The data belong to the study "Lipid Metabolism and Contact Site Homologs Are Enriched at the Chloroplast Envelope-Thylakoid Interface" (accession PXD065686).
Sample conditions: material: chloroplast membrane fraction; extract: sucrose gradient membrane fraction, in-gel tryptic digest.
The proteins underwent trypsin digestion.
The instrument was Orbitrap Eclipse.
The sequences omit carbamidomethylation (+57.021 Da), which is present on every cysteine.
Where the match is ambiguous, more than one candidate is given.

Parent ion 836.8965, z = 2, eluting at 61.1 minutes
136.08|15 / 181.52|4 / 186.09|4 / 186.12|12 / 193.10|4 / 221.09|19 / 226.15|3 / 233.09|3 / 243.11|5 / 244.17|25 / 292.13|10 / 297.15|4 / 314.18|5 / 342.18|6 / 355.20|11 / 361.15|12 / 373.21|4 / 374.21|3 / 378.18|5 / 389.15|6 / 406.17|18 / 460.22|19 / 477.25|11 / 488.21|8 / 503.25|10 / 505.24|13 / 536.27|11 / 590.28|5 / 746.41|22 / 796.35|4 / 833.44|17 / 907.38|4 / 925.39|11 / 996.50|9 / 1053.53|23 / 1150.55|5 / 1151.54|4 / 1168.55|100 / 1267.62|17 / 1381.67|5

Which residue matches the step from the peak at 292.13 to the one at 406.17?
The step is 114.04; asparagine (N) has residue mass 114.04 and matches it.

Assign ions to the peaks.
244.17: y2 +PK, 373.21: y3 +E, 536.27: y4 +Y, 746.41: y6 +PI, 833.44: y7 +S, 996.50: y8 +Y, 1053.53: y9 +G, 1168.55: y10 +D, 1267.62: y11 +V, 1381.67: y12 +N, 221.09: b2 +YG, 292.13: b3 +A, 406.17: b4 +N, 505.24: b5 +V, 226.15: y2-H2O, 355.20: y3-H2O, 1150.55: y10-H2O, 1151.54: y10-NH3, 389.15: b4-NH3, 488.21: b5-NH3, 193.10: a2, 378.18: a4, 477.25: a5, 186.09: int. AN, 243.11: int. GAN, 342.18: int. GANV, 374.21: int. PIY, 503.25: int. PIYE, 136.08: Imm-Y

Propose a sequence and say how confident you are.
YGANVDGYSPIYEPK
Est. probability: 99%

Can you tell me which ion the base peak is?
m/z 1168.55: y10, the last 10 residues (DGYSPIYEPK), charge 1+.

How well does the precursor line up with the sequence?
The theoretical m/z is 836.8963, which gives an error of +0.2 ppm.

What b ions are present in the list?
b2, b3, b4 and b5.